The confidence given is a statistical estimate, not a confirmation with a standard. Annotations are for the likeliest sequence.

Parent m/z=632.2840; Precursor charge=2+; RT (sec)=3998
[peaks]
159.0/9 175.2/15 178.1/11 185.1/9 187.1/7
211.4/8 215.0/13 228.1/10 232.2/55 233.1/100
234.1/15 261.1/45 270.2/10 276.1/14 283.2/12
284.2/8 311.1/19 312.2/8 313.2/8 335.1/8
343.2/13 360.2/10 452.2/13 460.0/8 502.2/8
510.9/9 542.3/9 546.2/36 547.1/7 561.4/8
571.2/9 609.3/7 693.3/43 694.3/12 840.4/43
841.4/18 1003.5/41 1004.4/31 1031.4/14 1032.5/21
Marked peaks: -
Proposed sequence: unidentified
Precursor neutral mass: 1262.553 Da

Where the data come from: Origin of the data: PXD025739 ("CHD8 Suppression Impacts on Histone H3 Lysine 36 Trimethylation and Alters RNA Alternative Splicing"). The sample was sourced from Homo sapiens. Sample details: strain: iPSC-derived neural progenitor line GM8330-8; material: nuclear fraction; treatment: CHD8 immunoprecipitation (antibody NB100-60418, C-terminal); extract: co-immunoprecipitate, in-gel trypsin digest. The digesting enzyme was trypsin. Fragmentation by HCD; spectra measured on Orbitrap Fusion. Fragment masses are of low resolution, good to about 0.5 m/z.